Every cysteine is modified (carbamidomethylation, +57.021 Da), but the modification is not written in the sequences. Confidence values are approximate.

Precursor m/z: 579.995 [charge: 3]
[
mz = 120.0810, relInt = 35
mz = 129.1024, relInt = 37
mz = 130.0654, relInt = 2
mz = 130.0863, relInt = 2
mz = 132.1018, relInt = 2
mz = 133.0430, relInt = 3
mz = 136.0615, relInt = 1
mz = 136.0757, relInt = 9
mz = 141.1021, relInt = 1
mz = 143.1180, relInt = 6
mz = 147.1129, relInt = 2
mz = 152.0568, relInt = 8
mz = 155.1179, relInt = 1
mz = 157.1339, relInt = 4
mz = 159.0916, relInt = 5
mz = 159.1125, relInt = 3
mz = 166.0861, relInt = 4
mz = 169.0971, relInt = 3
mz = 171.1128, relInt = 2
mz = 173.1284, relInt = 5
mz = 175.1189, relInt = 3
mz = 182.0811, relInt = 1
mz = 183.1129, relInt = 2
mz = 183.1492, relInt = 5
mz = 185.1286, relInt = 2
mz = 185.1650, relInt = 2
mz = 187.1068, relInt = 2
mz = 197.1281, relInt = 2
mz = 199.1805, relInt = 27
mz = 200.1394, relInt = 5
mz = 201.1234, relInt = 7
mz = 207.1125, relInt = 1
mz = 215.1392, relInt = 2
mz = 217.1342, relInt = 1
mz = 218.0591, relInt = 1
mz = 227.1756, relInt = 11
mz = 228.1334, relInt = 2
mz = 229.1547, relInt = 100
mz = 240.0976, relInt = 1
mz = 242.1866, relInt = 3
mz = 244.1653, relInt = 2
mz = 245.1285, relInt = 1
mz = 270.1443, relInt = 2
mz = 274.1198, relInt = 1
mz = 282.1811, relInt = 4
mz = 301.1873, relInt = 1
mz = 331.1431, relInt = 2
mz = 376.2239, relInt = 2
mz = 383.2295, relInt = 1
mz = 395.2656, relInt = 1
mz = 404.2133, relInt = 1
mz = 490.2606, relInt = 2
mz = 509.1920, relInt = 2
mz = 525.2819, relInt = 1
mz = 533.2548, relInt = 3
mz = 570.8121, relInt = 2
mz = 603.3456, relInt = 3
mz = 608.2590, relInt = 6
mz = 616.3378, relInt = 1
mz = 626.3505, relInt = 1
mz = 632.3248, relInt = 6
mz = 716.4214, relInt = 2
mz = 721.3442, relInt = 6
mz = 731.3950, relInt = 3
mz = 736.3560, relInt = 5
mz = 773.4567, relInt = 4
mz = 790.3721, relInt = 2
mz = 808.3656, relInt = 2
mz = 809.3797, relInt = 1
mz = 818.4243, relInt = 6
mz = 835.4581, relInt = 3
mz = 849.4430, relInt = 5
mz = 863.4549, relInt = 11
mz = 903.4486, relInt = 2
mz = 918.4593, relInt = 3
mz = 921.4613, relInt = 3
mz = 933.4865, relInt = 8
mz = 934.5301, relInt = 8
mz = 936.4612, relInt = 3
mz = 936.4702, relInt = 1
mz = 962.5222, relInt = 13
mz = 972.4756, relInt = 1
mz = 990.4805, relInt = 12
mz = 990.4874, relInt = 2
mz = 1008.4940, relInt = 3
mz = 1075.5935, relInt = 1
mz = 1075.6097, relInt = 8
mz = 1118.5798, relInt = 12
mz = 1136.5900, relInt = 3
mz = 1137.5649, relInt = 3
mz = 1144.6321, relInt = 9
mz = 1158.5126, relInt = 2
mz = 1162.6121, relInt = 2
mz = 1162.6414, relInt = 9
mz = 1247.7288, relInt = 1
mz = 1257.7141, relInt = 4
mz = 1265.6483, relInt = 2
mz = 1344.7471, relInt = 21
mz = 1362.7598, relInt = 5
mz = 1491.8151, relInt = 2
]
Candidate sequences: {"IIKPCNHVLSLSFPI": "almost certain"}
Protein match: Glutamate dehydrogenase 1, mitochondrial (Glud1, P26443)
Residues: 108-122
Measured neutral mass: 1736.963 Da
Order not shown by the fragments: K3-H7, L11-S12
Assigned peaks: 120.0810 is imm(F), 132.1018 is y1, 133.0430 is imm(C(cam)), 173.1284 is internal LS-CO, 183.1129 is internal LS-H2O, 199.1805 is a2, 201.1234 is internal LS, 217.1342 is internal FP-CO, 227.1756 is b2, 229.1547 is y2, 242.1866 is internal IK, 245.1285 is internal FP, 376.2239 is y3, 509.1920 is internal PCNH, 608.2590 is internal PCNHV, 721.3442 is internal PCNHVL, 835.4581 is a7, 863.4549 is b7, 934.5301 is a8, 962.5222 is b8, 1075.6097 is b9, 1144.6321 is b10-H2O, 1162.6414 is b10, 1257.7141 is b11-H2O, 1344.7471 is b12-H2O, 1362.7598 is b12, 1491.8151 is b13-H2O

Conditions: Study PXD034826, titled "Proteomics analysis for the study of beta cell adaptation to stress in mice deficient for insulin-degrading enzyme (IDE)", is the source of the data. This one is from Mus musculus. Sample details: strain: NOD; material: pancreatic islets. For digestion, trypsin was used. Spectrometer: timsTOF. Processing: isotope clusters collapsed and converted to charge 1; other peaks left as measured.